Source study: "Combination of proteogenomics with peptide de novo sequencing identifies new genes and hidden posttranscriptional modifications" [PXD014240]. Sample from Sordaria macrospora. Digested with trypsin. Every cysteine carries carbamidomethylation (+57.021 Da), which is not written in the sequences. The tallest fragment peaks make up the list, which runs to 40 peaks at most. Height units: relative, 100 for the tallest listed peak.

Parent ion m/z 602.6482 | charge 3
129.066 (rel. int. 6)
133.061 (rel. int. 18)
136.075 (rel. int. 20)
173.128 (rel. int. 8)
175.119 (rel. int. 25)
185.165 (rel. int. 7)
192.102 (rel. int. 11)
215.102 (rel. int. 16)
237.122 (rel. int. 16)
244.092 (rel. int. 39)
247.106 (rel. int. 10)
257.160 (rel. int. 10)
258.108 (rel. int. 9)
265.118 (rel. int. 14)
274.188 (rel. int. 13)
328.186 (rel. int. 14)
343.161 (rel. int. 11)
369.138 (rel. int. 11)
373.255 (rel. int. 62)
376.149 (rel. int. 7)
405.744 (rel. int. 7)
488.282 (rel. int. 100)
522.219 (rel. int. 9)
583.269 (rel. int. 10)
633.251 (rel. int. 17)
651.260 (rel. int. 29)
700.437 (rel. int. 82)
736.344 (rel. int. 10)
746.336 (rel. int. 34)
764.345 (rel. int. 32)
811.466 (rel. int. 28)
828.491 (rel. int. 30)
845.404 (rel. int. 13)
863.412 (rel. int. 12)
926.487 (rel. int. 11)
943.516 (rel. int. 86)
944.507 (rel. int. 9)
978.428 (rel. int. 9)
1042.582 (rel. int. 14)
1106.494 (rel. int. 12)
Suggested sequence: YTEGAELVDQVLDVVR [firm, 99%]
Mods: none
Elemental formula: C79H128N20O28
Error: +1.1 ppm
Explained intensity: 91%
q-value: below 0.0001
Specificity: one end was not made by the enzyme
Order taken from the database: Y1-T2, E3-A5, V11-L12
Fragment ions:
129.066 (rel. int. 6) internal GA
133.061 (rel. int. 18) none
136.075 (rel. int. 20) Imm-Y
173.128 (rel. int. 8) none
175.119 (rel. int. 25) y1+
185.165 (rel. int. 7) none
192.102 (rel. int. 11) none
215.102 (rel. int. 16) internal VD
237.122 (rel. int. 16) a2+
244.092 (rel. int. 39) internal DQ
247.106 (rel. int. 10) b2-H2O+
257.160 (rel. int. 10) y2-NH3+
258.108 (rel. int. 9) internal EGA
265.118 (rel. int. 14) b2+
274.188 (rel. int. 13) y2+
328.186 (rel. int. 14) internal LVD
343.161 (rel. int. 11) internal VDQ
369.138 (rel. int. 11) none
373.255 (rel. int. 62) y3+
376.149 (rel. int. 7) b3-H2O+
405.744 (rel. int. 7) y7-H2O++
488.282 (rel. int. 100) y4+
522.219 (rel. int. 9) b5+
583.269 (rel. int. 10) none
633.251 (rel. int. 17) b6-H2O+
651.260 (rel. int. 29) b6+
700.437 (rel. int. 82) y6+
736.344 (rel. int. 10) a7+
746.336 (rel. int. 34) b7-H2O+
764.345 (rel. int. 32) b7+
811.466 (rel. int. 28) y7-NH3+
828.491 (rel. int. 30) y7+
845.404 (rel. int. 13) b8-H2O+
863.412 (rel. int. 12) b8+
926.487 (rel. int. 11) y8-NH3+
943.516 (rel. int. 86) y8+
944.507 (rel. int. 9) none
978.428 (rel. int. 9) none
1042.582 (rel. int. 14) y9+
1106.494 (rel. int. 12) b10+